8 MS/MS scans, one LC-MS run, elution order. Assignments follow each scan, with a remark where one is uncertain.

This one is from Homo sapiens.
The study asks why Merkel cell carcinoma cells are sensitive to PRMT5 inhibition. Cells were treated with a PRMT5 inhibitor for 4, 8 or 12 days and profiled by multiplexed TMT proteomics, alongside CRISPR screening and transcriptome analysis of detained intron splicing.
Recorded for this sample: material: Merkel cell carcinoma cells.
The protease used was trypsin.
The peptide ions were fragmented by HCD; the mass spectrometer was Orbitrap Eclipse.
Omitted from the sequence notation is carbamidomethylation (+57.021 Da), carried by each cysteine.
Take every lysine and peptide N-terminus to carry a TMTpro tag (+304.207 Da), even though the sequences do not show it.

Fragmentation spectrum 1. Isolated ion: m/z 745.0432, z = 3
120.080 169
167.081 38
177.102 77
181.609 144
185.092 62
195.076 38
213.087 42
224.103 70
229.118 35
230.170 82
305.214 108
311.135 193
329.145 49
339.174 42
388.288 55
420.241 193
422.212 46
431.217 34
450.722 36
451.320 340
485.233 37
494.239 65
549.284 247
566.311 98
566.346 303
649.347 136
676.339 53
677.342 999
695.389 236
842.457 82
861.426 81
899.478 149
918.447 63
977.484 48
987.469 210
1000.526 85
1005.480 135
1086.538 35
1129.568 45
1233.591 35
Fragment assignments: y1 = 451.320 | y2 = 566.346 | y3 = 695.389 | y4 = 842.457 | y5 = 899.478 | y6 = 1000.526 | y7 = 1129.568 | b1 = 420.241 | b2 = 549.284 | b3 = 677.342 | b5 = 861.426 | b6 = 918.447 | b7 = 1005.480 | b9 = 1233.591 | b7-H2O = 987.469 | b8-H2O = 1086.538 | a3 = 649.347 | a7 = 977.484 | int. PS-H2O = 167.081 | int. PS = 185.092 | int. VE = 229.118 | int. PSGS = 329.145 | imm F = 120.080 | intact tag = 305.214
Putative peptide: DEQPSGSVETGFEDK
Conf.: 99%
Mods: only the fixed ones; Share of listed intensity explained: 78%; Protein: Poly(A) RNA polymerase, mitochondrial (MTPAP, Q9NVV4); Location: 43-57; Taxon: Homo sapiens

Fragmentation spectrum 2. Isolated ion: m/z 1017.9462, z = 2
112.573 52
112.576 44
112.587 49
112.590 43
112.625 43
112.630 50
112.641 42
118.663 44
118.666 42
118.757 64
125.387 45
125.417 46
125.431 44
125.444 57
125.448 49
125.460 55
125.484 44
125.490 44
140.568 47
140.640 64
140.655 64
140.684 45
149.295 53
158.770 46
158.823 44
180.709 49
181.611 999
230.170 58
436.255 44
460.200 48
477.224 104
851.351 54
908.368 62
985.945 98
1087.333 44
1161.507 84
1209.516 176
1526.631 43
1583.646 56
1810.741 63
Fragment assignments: y4 = 477.224 | y8 = 851.351 | y9 = 908.368 | y12 = 1209.516 | y15 = 1526.631 | y16 = 1583.646 | y4-NH3 = 460.200 | precursor-CH4SO++ = 985.945
Putative peptide: M[+15.9949]GGMEGPFGGGMENMGR
Conf.: 50%
Close rivals: MGGM[+15.9949]EGPFGGGMENMGR, 40%
Protein: Heterogeneous nuclear ribonucleoprotein M (HNRNPM, P52272); Location: 346-362; Taxon: Homo sapiens

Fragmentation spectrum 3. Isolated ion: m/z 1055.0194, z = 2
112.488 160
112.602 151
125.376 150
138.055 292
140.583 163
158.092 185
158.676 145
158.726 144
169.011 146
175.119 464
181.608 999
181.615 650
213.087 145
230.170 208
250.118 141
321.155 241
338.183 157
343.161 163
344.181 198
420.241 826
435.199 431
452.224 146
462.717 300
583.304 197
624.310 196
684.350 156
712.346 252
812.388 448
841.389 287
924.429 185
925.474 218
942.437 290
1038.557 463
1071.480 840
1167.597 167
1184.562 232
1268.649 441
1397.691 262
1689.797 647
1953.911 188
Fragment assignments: y1 = 175.119 | y2 = 338.183 | y3 = 452.224 | y5 = 624.310 | y7 = 812.388 | y8 = 925.474 | y9 = 1038.557 | y10 = 1167.597 | y11 = 1268.649 | y12 = 1397.691 | y14 = 1689.797 | b1 = 420.241 | b2 = 583.304 | b3 = 712.346 | b4 = 841.389 | b5 = 942.437 | b6 = 1071.480 | b7 = 1184.562 | y1-NH3 = 158.092 | y2-NH3 = 321.155 | y3-NH3 = 435.199 | b5-H2O = 924.429 | a3 = 684.350 | int. TEL = 344.181
Putative peptide: DYEETELISTTANYR
Conf.: 99%
Mods: only the fixed ones; Share of listed intensity explained: 66%; Protein: Protein Red (IK, Q13123); Location: 113-127; Taxon: Homo sapiens

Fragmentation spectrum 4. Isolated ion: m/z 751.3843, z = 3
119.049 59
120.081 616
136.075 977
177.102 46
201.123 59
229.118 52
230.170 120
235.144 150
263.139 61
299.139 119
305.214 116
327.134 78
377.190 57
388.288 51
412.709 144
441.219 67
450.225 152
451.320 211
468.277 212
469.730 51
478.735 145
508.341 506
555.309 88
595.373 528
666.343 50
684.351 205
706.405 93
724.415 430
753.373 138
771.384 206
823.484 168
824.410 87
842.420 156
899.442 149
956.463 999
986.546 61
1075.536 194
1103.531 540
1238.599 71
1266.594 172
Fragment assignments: y1 = 451.320 | y2 = 508.341 | y3 = 595.373 | y4 = 724.415 | y5 = 823.484 | y6 = 986.546 | b1 = 468.277 | b2 = 555.309 | b3 = 684.351 | b4 = 771.384 | b5 = 842.420 | b6 = 899.442 | b7 = 956.463 | b8 = 1103.531 | b9 = 1266.594 | y4-H2O = 706.405 | b3-H2O = 666.343 | b4-H2O = 753.373 | b5-H2O = 824.410 | a8 = 1075.536 | a9 = 1238.599 | int. VE-CO = 201.123 | int. VE = 229.118 | int. YV-CO = 235.144 | int. YV = 263.139 | int. YY-CO = 299.139 | int. YY = 327.134 | imm F = 120.081 | imm Y = 136.075 | intact tag = 305.214
Putative peptide: YSESAGGFYYVESGK
Conf.: 99%
Mods: only the fixed ones; Share of listed intensity explained: 89%; Protein: Nuclear pore complex protein Nup160 (NUP160, Q12769); Location: 79-93; Taxon: Homo sapiens

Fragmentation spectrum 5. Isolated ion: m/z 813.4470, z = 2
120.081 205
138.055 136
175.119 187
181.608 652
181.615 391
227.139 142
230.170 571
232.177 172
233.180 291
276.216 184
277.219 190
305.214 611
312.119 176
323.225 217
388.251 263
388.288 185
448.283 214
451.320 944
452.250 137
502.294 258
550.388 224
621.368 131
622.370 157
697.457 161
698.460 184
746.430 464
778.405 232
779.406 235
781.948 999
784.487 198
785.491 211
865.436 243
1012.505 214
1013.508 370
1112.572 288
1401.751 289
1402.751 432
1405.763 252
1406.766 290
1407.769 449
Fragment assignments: y1 = 451.320 | y2 = 550.388 | y3 = 697.457 | y4 = 784.487 | b1 = 452.250 | b2-CH4SO = 502.294 | b4-CH4SO = 778.405 | b5-CH4SO = 865.436 | b6-CH4SO = 1012.505 | imm F = 120.081 | intact tag = 305.214 | b4-CH4SO iso1 = 779.406
Putative peptide: M[+15.9949]NFESFVK
Conf.: 99%
Mods: oxidation on M1; Share of listed intensity explained: 30%; Protein: DNA mismatch repair protein Msh2 (MSH2, P43246); Location: 83-90; Taxon: Homo sapiens

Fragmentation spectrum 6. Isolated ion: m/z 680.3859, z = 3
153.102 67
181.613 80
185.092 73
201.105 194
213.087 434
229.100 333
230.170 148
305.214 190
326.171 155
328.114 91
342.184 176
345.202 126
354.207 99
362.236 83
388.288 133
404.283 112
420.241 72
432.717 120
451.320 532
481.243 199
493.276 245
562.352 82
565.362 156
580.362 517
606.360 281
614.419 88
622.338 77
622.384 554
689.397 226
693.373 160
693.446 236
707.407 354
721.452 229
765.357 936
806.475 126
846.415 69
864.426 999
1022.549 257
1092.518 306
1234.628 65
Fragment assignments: y1 = 451.320 | y2 = 565.362 | y3 = 622.384 | y4 = 721.452 | b1 = 420.241 | b4 = 765.357 | b5 = 864.426 | b7 = 1092.518 | b5-H2O = 846.415 | a3 = 622.338 | int. PM-CO = 201.105 | int. PM = 229.100 | int. PMI = 342.184 | intact tag = 305.214
Putative peptide: DTEDVPMILVGNK
Conf.: 99%
Mods: only the fixed ones; Share of listed intensity explained: 51%; Protein: Ras-related protein Rap-1A (RAP1A, P62834); Location: 105-117; Taxon: Homo sapiens
Further peaks fit a co-eluting peptide: GMITVTDPDLIEK, 3+, precursor 680.72. Ions: b2 = 493.276 | y2 = 580.362 | b3 = 606.360 | y3 = 693.446 | b4 = 707.407 | b5 = 806.475 | b7 = 1022.549 | b9 = 1234.628

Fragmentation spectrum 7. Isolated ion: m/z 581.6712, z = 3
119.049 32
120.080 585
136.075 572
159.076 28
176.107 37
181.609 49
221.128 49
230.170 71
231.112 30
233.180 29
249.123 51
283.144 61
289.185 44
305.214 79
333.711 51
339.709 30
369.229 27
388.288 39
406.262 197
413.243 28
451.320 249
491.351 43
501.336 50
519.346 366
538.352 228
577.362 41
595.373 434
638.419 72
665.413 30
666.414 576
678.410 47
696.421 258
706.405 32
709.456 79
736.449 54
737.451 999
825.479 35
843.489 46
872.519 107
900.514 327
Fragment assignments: y1 = 451.320 | y2 = 538.352 | y3 = 595.373 | y4 = 696.421 | y5 = 843.489 | b1 = 406.262 | b2 = 519.346 | b3 = 666.414 | b4 = 737.451 | b5 = 900.514 | y3-H2O = 577.362 | y3-H2O++ = 289.185 | y4-H2O = 678.410 | y4-H2O++ = 339.709 | y5-H2O = 825.479 | y5-H2O++ = 413.243 | b2-H2O = 501.336 | a2 = 491.351 | a3 = 638.419 | a4 = 709.456 | a5 = 872.519 | int. TG = 159.076 | int. FT-CO = 221.128 | int. FT-H2O = 231.112 | int. FT = 249.123 | imm F = 120.080 | imm Y = 136.075 | intact tag = 305.214
Putative peptide: TIFAYFTGSK
Conf.: 99%
Mods: only the fixed ones; Share of listed intensity explained: 92%; Protein: Thioredoxin domain-containing protein 17 (TXNDC17, Q9BRA2); Location: 26-35; Taxon: Homo sapiens

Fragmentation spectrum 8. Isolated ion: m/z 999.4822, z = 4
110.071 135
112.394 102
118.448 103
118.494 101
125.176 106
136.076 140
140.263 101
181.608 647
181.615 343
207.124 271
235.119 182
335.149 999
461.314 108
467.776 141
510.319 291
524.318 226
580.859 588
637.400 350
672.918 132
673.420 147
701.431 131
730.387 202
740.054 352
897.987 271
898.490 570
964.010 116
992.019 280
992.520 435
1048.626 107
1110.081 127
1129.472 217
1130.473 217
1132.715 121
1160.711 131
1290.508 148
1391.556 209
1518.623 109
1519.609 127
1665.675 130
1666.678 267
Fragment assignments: y2 = 335.149 | y9 = 1129.472 | y13 = 1665.675 | b1 = 461.314 | b6++ = 467.776 | b7++ = 524.318 | b8 = 1160.711 | b8++ = 580.859 | b9++ = 637.400 | b10++ = 672.918 | b11++ = 701.431 | b14++ = 897.987 | b16++ = 992.019 | a8 = 1132.715 | int. PH-CO = 207.124 | int. PH = 235.119 | imm H = 110.071 | imm Y = 136.076 | b10++ iso1 = 673.420 | b14++ iso1 = 898.490 | b16++ iso1 = 992.520 | y9 iso1 = 1130.473
Putative peptide: RPYGVGLLIAGYDDMGPHIFQTCPSANYFDCR
Conf.: 90%
Mods: only the fixed ones; Share of listed intensity explained: 62%; Protein: Proteasome subunit alpha type-1 (PSMA1, P25786); Location: 126-157; Taxon: Homo sapiens